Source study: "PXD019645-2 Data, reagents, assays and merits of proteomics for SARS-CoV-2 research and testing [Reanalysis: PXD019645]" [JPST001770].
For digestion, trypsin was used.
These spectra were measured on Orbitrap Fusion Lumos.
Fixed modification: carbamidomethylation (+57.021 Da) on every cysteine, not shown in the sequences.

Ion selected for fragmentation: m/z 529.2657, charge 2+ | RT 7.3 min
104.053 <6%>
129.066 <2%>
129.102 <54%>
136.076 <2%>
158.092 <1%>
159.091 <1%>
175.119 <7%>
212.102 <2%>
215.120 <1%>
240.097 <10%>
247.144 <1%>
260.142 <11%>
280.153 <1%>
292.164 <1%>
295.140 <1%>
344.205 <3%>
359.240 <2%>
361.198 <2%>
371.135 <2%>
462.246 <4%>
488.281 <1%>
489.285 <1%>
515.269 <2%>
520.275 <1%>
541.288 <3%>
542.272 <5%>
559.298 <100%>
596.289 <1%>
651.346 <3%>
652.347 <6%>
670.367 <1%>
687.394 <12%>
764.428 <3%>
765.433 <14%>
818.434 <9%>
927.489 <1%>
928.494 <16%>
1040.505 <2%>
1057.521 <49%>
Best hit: (pyro)-QQMKPTWR
Confidence in the match: 99%
Modified residues: cyclisation to pyroglutamate on the N-terminus
Elemental formula: C47H72N14O12S
Error: -0.6 ppm
Explained intensity: 65%
Order taken from the database: Q1-Q2
Identified fragments: immonium M = 104.053 | y1-NH3 = 158.092 | immonium W = 159.091 | y1 = 175.119 | a2 = 212.102 | b2 = 240.097 | int MK = 260.142 | y4++ = 280.153 | y2 = 361.198 | b3 = 371.135 | y3 = 462.246 | y4-H2O = 541.288 | y4-NH3 = 542.272 | y4 = 559.298 | b5 = 596.289 | y5-NH3 = 670.367 | y5 = 687.394 | y6 = 818.434 | p = 1057.521